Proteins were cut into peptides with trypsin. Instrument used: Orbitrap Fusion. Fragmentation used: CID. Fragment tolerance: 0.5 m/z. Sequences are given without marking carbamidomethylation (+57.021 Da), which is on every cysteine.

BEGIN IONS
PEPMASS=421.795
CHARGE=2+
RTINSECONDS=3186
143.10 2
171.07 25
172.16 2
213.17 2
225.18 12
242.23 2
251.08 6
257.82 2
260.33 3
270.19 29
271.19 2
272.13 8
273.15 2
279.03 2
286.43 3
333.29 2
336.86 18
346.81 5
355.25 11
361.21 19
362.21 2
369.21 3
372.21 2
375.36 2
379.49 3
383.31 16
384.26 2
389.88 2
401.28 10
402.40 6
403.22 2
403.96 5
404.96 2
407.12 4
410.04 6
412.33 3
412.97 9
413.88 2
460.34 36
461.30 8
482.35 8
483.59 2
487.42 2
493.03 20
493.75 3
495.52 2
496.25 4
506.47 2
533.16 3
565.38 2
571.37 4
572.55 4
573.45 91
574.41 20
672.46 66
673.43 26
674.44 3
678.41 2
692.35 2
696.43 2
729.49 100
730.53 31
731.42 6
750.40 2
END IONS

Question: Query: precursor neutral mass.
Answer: Applying (m/z − 1.00728) × 2 yields 841.575 Da.

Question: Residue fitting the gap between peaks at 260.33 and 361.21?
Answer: Delta = 100.88; match: threonine (T) (residue mass 101.05).

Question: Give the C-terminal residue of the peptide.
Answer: Lysine, written K.

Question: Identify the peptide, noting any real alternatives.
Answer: IGVLVTLK, probability 99%

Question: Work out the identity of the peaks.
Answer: 171.07: b_2, 260.33: y_2, 270.19: b_3, 336.86: y_6^2, 355.25: a_4, 361.21: y_3, 362.21: y_3 13C, 383.31: b_4, 384.26: b_4 13C, 412.97: precursor-18^2, 460.34: y_4, 461.30: y_4 13C, 482.35: b_5, 573.45: y_5, 574.41: y_5 13C, 672.46: y_6, 673.43: y_6 13C, 696.43: b_7, 729.49: y_7, 730.53: y_7 13C